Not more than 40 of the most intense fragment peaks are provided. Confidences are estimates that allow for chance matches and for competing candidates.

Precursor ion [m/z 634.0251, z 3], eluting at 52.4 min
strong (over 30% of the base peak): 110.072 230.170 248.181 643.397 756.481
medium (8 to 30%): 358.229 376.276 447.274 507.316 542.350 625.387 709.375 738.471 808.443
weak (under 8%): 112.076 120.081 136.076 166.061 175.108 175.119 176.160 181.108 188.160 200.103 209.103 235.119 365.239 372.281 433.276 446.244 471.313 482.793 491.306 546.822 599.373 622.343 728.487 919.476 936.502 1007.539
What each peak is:
376.28,y(1)+ +K(+229.16)
507.32,y(2)+ +M
622.34,y(3)+ +D
709.38,y(4)+ +S
808.44,y(5)+ +V
936.50,y(6)+ +Q
1007.54,y(7)+ +A
358.23,b(1)+ +(+229.16)-Q
471.31,b(2)+ +I
542.35,b(3)+ +A
643.40,b(4)+ +T
756.48,b(5)+ +L
447.27,b(6)++ +H
482.79,b(7)++ +A
546.82,b(8)++ +Q
919.48,y(6)-NH3+
625.39,b(4)-H2O+
738.47,b(5)-H2O+
728.49,a(5)+
181.11,int(HA-CO)
200.10,int(AQ)
209.10,int(HA)
110.07,imm H
230.17,cleaved tag
Leading candidate: (+229.16)-QIATLHAQVSDMK(+229.16) (confidence 99%)
Molecular formula: C77[13C]8H144N20[15N]2O24S | Calculated mass: 1899.0654 Da | Cleavages seen: 12 of 12 | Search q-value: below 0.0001 | Species: Equus caballus | Order not shown by the fragments: none

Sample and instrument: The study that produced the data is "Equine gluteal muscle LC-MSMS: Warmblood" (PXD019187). Species sampled: Equus caballus. Recorded for this sample: strain: Warmblood; material: gluteus medius muscle; mixed groups: myofibrillar myopathy and control horses in one TMT10 set; extract: RIPA buffer protein extract, tryptic peptides. The peptides come from proteins digested with trypsin. Spectra from Q Exactive HF.